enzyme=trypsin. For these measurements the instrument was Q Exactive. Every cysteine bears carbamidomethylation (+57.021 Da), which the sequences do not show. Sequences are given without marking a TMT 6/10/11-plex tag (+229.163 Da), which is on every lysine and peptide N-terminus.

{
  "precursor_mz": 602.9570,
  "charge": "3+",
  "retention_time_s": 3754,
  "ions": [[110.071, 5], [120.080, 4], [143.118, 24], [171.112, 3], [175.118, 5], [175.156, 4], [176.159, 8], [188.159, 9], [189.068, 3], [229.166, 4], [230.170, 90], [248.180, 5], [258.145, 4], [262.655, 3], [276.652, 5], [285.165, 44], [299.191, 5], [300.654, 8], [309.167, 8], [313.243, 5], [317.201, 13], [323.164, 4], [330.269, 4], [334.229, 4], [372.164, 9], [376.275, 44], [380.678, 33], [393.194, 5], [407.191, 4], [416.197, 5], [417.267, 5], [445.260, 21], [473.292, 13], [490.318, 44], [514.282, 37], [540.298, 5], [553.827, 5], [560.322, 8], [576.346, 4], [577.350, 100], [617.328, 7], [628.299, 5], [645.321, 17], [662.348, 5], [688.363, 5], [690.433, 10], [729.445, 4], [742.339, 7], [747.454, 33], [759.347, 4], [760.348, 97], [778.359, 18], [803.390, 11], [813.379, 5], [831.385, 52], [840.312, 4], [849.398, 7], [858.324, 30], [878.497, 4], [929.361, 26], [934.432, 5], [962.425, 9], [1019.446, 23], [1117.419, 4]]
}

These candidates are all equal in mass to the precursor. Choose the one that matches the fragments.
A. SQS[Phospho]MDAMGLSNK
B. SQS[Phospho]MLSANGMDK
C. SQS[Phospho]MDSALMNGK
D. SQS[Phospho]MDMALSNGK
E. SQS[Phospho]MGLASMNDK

SQS[Phospho]MDAMGLSNK, listed as A.

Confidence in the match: confident, 99%
Annotation: 376.275 [y1] | 490.318 [y2] | 577.350 [y3] | 690.433 [y4] | 747.454 [y5] | 878.497 [y6] | 317.201 [b1] | 445.260 [b2] | 858.324 [b5] | 929.361 [b6] | 1117.419 [b8] | 473.292 [y2-NH3] | 560.322 [y3-NH3] | 729.445 [y5-H2O] | 514.282 [b3-H3PO4] | 645.321 [b4-H3PO4] | 760.348 [b5-H3PO4] | 840.312 [b5-H2O] | 831.385 [b6-H3PO4] | 962.425 [b7-H3PO4] | 1019.446 [b8-H3PO4] | 417.267 [a2] | 143.118 [int. GL-CO] | 171.112 [int. GL] | 189.068 [int. MG] | 258.145 [int. GLS] | 230.170 [cleaved tag]